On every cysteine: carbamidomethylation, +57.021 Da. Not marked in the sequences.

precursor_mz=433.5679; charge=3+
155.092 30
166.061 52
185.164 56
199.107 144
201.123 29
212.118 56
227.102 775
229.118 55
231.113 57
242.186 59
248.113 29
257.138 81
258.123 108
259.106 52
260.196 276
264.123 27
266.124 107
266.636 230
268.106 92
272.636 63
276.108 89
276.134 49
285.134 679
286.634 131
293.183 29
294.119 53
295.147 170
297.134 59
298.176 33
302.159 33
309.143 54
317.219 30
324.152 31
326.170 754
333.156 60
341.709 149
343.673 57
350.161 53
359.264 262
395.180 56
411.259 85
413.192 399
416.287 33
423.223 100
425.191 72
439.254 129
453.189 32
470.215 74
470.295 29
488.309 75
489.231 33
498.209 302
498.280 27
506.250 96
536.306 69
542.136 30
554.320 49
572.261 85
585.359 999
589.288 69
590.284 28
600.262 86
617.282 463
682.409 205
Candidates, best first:
1) FHQFGPPEVLK (very high, 99%)
Modifications: none; Formula: C63H91N15O15; Theoretical neutral mass: 1297.6819 Da; Precursor mass error: -0.0 ppm; Protein match: Probable oxidoreductase (PA2491, Q9I0Z1); Organism: Pseudomonas aeruginosa; Observed mass: 1297.682 Da; Order not fixed by the main ion series: F1-H2, F4-G5, L10-K11
Peaks accounted for:
int(PE-CO): 199.107
int(EV-CO): 201.123
int(PE): 227.102
int(EV): 229.118
y2-H2O: 242.186
a2: 257.138
y2: 260.196
int(HQ): 266.124
int(QF): 276.134
b2: 285.134
y5^2: 293.183
b5^2: 309.143
int(PPE): 324.152
int(PEV): 326.170
int(QFG): 333.156
y6^2: 341.709
y3: 359.264
b3-H2O: 395.180
b3: 413.192
int(PPEV): 423.223
int(PEVL): 439.254
int(HQFG): 470.215
y4-H2O: 470.295
y4: 488.309
int(PPEVL): 536.306
y5: 585.359
a5: 589.288
b5: 617.282
y6: 682.409

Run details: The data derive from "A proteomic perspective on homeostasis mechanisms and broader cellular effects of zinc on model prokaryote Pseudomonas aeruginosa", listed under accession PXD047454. The sample derives from Pseudomonas aeruginosa PAO1. Conditions of this sample: material: cells; medium: M9 minimal medium; time: 16 h (mid-log phase). Digestion was done with trypsin. The mass spectrometer used for acquisition was Q Exactive.